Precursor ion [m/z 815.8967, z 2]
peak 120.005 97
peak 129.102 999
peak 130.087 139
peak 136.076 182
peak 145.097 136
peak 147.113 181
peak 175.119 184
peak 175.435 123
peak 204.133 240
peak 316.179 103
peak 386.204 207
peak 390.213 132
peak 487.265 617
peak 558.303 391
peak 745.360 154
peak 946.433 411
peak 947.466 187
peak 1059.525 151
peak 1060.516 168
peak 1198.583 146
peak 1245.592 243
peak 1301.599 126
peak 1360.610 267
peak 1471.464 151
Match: AAKDGEISWDAPWGK (99%)
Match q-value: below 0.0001; Protein: Cysteine--tRNA ligase (cysS, A0ABM5M3E5); Protein positions: 186-200; Neutral mass: 1629.779 Da
Peaks accounted for: 129.102 (y1-H2O) | 130.087 (y1-NH3) | 147.113 (y1) | 204.133 (y2) | 386.204 (b4) | 390.213 (y3) | 487.265 (y4) | 558.303 (y5) | 946.433 (y8) | 1059.525 (y9) | 1245.592 (y11) | 1360.610 (y12)

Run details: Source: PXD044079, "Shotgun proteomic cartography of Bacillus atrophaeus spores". The sample was sourced from Bacillus atrophaeus ATCC 9372. Recorded for this sample: strain: ATCC 9372; material: spores; extract: SDS-PAGE single band, trypsin digest. Enzymatic digestion was performed using trypsin. The experiment used Q Exactive HF as its mass spectrometer.